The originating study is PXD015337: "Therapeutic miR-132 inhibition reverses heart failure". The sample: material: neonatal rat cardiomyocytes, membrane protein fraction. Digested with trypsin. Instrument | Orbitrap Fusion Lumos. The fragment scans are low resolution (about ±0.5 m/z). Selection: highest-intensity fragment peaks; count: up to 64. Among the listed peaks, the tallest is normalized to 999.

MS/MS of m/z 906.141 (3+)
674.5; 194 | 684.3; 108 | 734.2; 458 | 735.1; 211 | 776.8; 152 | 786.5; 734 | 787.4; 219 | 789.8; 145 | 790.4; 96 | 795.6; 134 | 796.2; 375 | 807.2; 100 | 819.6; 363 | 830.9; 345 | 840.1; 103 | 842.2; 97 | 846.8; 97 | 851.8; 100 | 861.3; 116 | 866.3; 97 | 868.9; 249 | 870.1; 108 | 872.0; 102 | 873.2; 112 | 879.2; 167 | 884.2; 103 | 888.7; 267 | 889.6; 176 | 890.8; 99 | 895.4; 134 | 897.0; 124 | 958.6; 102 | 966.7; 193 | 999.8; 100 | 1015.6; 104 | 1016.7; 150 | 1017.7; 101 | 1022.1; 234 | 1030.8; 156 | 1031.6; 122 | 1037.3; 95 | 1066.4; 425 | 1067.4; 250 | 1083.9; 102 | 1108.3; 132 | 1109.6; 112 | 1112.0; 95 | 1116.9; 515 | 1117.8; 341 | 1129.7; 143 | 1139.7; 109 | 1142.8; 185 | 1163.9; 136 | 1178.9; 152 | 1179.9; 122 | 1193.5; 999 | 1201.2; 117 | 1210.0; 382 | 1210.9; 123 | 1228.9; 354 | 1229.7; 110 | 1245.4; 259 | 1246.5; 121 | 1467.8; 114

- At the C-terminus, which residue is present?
  K, lysine.

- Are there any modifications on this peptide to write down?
  No, none to report.

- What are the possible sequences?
  1. INAWTAQSNSAKEWLQVDLGTQKK - 99%

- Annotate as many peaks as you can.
  y6 at 674.5, y22^3 at 830.9, y15^2 at 866.3, y8 at 888.7, y8 isotope at 889.6, y17^2 at 966.7, y9 at 1016.7, y9 isotope at 1017.7, y18^2 at 1030.8, y19^2 at 1066.4, y20^2 at 1116.9, y10 at 1129.7, y21^2 at 1210.0, y22^2 at 1245.4

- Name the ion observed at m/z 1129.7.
  The ion observed at m/z 1129.7 is y10. It represents the last 10 residues (LQVDLGTQKK), charge 1+.